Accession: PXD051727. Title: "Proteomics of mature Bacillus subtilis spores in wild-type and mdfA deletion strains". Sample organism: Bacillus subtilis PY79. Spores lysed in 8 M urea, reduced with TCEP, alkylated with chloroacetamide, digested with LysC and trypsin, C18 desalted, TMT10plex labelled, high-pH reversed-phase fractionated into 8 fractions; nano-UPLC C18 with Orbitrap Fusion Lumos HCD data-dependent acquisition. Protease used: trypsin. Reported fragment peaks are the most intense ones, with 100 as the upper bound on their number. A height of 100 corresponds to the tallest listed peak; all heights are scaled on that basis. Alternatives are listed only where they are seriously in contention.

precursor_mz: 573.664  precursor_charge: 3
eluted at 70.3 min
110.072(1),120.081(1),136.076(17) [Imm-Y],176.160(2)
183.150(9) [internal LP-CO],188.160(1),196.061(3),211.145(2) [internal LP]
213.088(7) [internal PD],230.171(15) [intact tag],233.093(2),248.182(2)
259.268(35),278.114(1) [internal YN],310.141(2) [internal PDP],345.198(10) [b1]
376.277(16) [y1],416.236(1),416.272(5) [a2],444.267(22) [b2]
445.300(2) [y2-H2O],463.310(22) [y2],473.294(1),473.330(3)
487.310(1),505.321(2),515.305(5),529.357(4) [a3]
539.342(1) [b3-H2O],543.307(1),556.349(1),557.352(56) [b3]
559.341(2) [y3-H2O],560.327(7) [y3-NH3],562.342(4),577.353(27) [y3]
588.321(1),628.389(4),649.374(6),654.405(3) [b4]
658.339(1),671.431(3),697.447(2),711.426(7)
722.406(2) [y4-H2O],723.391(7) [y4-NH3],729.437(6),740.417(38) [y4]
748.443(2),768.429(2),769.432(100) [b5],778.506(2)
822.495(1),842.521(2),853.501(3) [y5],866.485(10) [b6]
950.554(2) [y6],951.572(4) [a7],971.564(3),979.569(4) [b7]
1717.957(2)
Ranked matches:
- [TMT6plex]-DVLPDPIYNSK[TMT6plex] 0.99
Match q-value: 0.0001 | From protein: Small ribosomal subunit protein uS7 (rpsG, P21469)